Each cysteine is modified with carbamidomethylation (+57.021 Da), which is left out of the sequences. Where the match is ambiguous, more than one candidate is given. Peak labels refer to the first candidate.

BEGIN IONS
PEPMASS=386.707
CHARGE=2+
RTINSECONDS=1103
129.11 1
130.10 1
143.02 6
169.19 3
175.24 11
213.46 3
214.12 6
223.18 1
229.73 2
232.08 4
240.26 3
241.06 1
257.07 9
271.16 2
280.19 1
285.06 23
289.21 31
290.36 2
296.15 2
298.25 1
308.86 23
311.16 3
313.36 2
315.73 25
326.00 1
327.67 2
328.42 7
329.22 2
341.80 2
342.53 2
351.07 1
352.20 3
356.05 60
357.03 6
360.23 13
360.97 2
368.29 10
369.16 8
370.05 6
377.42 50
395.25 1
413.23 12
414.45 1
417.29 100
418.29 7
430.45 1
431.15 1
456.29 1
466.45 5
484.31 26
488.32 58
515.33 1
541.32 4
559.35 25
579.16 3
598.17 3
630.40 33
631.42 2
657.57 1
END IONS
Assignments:
143.02,b2
175.24,y1
232.08,y2
257.07,a4
271.16,y3-H2O
285.06,b4
289.21,y3
315.73,y8++
360.23,y4
377.42,prec-H2O++
413.23,b6
417.29,y5
418.29,y5 13C
484.31,b7
488.32,y6
541.32,b8
559.35,y7
630.40,y8
631.42,y8 13C
Top hit: AAAAAGAGGR (0.99)
Chemical formula: C30H53N13O11; Calculated monoisotopic mass: 771.3987 Da; Intensity explained: 71%; Bonds covered: 8 of 9; Protein: Major ampullate spidroin 3C variant 1 (MaSp3C1, A0A8X6USJ2); Taxon: Nephila pilipes; Measured neutral mass: 771.399 Da; Cleavage: one end was not made by the enzyme; Residues whose order the peaks leave open: none

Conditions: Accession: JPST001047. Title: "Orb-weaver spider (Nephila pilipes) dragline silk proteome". The specimen is from Nephila pilipes. Proteomic characterisation of dragline silk from the orb-weaver spider Nephila pilipes. Three silk samples were each analysed in three repeated injections; there are no experimental groups. Recorded for this sample: material: dragline silk. The digest was prepared with trypsin. Spectra were acquired on LTQ Orbitrap. Expect fragment mass errors of up to 0.5 m/z.